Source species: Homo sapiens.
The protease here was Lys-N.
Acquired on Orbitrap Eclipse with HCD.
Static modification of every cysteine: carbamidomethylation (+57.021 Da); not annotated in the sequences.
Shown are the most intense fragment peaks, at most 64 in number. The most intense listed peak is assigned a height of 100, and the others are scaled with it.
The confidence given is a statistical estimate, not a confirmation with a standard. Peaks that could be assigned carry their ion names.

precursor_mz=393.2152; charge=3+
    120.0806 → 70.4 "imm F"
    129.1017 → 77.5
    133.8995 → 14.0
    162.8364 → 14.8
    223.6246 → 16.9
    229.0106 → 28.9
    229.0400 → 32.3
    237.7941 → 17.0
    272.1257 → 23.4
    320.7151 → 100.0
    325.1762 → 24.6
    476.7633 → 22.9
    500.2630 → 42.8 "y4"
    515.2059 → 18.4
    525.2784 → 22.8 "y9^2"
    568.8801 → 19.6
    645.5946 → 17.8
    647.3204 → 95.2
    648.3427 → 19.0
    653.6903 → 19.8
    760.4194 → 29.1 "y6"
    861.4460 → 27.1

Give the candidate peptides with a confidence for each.
KSTTLFSRHT
Posterior probability: 99%
Not ruled out: -